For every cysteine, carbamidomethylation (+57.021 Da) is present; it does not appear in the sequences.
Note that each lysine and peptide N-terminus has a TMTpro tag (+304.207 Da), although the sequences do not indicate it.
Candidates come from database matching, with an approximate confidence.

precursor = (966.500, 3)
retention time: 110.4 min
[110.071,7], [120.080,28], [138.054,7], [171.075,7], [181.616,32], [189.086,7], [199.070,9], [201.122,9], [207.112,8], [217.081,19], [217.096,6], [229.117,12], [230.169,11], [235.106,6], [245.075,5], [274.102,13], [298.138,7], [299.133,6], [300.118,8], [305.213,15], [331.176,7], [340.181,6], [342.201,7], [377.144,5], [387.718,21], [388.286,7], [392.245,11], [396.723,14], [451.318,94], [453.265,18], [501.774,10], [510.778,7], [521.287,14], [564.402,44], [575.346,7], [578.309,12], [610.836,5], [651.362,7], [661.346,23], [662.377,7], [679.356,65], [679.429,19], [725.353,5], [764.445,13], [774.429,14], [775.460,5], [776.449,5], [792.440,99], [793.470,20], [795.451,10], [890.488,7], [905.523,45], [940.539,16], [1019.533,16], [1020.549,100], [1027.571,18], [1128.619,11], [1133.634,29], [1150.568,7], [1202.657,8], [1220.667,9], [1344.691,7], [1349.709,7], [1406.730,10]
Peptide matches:
1. SEGTLIDLSEGFSETSFNDIK: almost certain
Molecular formula: C115[13C]14H203N25[15N]4O45 | Bonds covered: 19 of 20 | Protein: SH3 domain-binding protein 4 (SH3BP4, Q9P0V3) | Location: 19-39 | Taxon: Homo sapiens | Stretches of unproven order: S13-E14
Peak identities:
- 120.080: Imm-F
- 171.075: internal-TS-H2O
- 189.086: internal-TS
- 199.070: internal-SE-H2O
- 201.122: internal-LS
- 207.112: internal-FS-CO
- 217.081: internal-SE
- 217.096: internal-FS-H2O
- 229.117: internal-ID
- 235.106: internal-FS
- 274.102: internal-SEG
- 305.213: tag ion
- 342.201: internal-LID
- 377.144: internal-FND
- 392.245: b1
- 451.318: y1
- 521.287: b2
- 564.402: y2
- 578.309: b3
- 651.362: a4
- 661.346: b4-H2O
- 679.356: b4
- 679.429: y3
- 764.445: a5
- 774.429: b5-H2O
- 775.460: y4-H2O
- 776.449: y4-NH3
- 792.440: b5
- 793.470: y4
- 905.523: b6
- 940.539: y5
- 1020.549: b7
- 1027.571: y6
- 1128.619: y7
- 1133.634: b8
- 1202.657: b9-H2O
- 1220.667: b9
- 1344.691: y9
- 1349.709: b10
- 1406.730: b11

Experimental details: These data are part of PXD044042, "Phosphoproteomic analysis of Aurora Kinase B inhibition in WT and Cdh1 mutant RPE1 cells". Origin (species): Homo sapiens. Digest: trypsin. Instrument: Orbitrap Eclipse, HCD.